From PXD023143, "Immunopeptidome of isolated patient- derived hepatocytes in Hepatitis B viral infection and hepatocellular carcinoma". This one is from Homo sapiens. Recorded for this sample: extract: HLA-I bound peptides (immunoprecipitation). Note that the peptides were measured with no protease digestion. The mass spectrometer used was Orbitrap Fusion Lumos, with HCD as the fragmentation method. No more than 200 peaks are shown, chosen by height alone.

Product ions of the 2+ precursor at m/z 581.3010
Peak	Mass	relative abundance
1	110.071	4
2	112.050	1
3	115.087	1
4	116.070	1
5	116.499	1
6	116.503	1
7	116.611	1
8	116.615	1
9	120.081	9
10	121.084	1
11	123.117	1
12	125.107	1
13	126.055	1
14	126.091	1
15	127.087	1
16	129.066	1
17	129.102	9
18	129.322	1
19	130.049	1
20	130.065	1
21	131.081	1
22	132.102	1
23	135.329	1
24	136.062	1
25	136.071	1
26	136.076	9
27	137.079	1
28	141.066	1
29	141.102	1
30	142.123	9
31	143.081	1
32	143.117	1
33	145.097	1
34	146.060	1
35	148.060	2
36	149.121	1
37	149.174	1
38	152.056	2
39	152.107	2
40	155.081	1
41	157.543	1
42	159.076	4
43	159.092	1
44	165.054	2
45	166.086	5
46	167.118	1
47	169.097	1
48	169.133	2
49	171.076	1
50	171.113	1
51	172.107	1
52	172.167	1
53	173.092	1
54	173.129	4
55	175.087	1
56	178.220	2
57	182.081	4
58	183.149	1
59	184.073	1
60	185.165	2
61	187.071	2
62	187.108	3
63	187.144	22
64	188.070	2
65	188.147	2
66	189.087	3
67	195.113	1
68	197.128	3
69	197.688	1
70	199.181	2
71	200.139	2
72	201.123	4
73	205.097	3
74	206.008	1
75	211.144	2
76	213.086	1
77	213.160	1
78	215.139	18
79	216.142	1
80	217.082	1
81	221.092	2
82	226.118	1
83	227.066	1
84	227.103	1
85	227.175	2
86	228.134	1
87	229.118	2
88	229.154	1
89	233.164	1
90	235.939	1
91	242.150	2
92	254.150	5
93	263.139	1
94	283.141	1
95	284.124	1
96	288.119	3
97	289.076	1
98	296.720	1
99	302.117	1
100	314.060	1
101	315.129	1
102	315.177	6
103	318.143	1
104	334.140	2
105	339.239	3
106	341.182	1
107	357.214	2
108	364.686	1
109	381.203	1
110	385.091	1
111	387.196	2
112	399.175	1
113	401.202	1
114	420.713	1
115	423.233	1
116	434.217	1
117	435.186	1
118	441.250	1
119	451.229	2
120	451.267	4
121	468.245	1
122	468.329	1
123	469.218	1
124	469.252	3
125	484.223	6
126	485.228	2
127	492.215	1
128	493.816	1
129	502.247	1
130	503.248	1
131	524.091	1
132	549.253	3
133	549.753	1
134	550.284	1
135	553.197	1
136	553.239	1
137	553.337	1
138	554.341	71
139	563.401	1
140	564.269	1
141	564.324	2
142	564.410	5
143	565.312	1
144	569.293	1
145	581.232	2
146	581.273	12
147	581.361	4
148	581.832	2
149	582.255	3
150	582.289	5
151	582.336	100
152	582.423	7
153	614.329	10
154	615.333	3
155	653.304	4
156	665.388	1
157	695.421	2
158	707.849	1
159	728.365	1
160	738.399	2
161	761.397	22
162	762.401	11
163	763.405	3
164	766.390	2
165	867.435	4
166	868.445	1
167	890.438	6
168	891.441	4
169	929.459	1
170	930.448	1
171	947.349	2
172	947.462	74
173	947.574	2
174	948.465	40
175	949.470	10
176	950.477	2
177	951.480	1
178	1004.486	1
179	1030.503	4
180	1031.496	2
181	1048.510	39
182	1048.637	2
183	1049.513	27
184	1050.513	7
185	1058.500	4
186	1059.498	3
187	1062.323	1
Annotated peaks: y1 = 182.081, y3 = 451.267, y4 = 614.329, y5 = 761.397, y5 2+ = 381.203, y6 = 890.438, y7 = 947.462, y8 = 1048.510, b2 = 215.139, b4 = 401.202, b7 = 867.435, b7 2+ = 434.217, y7-H2O = 929.459, y8-H2O = 1030.503, b2-H2O = 197.128, b3-H2O = 254.150, a2 = 187.144, internal TG-CO = 131.081, internal TG-H2O = 141.066, internal TG = 159.076, internal GE = 187.071, internal TGE = 288.119, internal GEF = 334.140, internal TGEF = 435.186, imm. F = 120.081, imm. Y = 136.076, imm. F iso1 = 121.084, imm. Y iso1 = 137.079, a2 iso1 = 188.147, b2 iso1 = 216.142, y4 iso1 = 615.333, y5 iso1 = 762.401, y5 iso2 = 763.405, b7 iso1 = 868.445, y6 iso1 = 891.441, y7 iso1 = 948.465, y7 iso2 = 949.470, y7 iso3 = 950.477, y8 iso1 = 1049.513, y8 iso2 = 1050.513
Shortlist:
#1 ITGEFYRIY [0.99]
Elemental formula: C56H80N12O15
Calculated mass: 1160.5866 Da
Mass error: +0.7 ppm
Matched intensity: 46%
Backbone bonds with an ion: 8 of 8
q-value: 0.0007
Source protein: Phospholipid phosphatase 3 (PLPP3, O14495)
Residues whose order the peaks leave open: none